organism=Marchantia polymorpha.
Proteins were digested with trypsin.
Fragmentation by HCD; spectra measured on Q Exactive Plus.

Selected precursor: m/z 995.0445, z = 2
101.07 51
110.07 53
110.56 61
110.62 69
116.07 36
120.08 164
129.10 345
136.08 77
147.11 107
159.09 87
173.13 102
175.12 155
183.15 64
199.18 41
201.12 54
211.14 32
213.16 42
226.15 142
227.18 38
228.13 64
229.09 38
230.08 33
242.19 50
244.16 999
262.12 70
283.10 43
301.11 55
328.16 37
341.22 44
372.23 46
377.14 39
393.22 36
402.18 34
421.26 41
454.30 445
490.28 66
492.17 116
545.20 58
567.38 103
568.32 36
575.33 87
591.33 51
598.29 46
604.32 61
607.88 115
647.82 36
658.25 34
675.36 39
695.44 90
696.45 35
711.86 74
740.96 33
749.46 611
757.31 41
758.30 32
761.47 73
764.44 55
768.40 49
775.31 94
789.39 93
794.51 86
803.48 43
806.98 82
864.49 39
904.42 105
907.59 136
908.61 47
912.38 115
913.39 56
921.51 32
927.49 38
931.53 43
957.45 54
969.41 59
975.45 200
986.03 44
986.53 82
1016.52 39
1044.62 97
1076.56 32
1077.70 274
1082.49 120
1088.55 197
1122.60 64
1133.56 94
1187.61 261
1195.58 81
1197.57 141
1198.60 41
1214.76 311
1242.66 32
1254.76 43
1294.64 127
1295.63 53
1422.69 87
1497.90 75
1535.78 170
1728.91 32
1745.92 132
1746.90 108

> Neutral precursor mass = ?
Using (m/z − 1.00728) × 2, the mass is 1988.074 Da.

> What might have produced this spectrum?
1. FNDDPSVHGILVQLPLPK	99%

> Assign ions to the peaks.
244.16 y2+; 749.46 y14++; 454.30 y4+; 129.10 y1-H2O+; 1214.76 y11+; 1077.70 y10+; 1535.78 b14+; 120.08 immonium F; 226.15 y2-H2O+; 907.59 y8+; 1745.92 b16+; 1294.64 b12+; 1082.49 b10+; 492.17 b4+; 912.38 b8+; 607.88 y11++; 147.11 y1+; 567.38 y5+; 775.31 b7+; 695.44 y6+; 1422.69 b13+; 794.51 y7+; 806.98 y15++; 986.53 prec-NH3++; 1195.58 b11+; 1497.90 y14+; 711.86 b13++; 262.12 b2+; 183.15 int(LP-CO); 228.13 int(VQ); 969.41 b9+; 110.07 immonium H; 101.07 immonium Q; 591.33 int(PSVHGI); 768.40 b14++; 598.29 b11++; 986.03 prec-H2O++; 341.22 int(LVQ); 213.16 int(LV); 199.18 int(IL-CO); 757.31 b7-H2O+; 377.14 b3+; 864.49 y16++; 227.18 int(IL); 647.82 b12++; 658.25 b6-H2O+; 230.08 int(ND); 740.96 y14-NH3++; 921.51 y17++; 1728.91 b16-NH3+; 211.14 int(LP); 758.30 b7-NH3+

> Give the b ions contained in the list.
b2, b3, b4, b7, b8, b9, b10, b11, b12, b13, b14 and b16.

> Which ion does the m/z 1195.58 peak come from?
The signal at m/z 1195.58 is annotated b11+: the first 11 residues (FNDDPSVHGIL), charge 1+.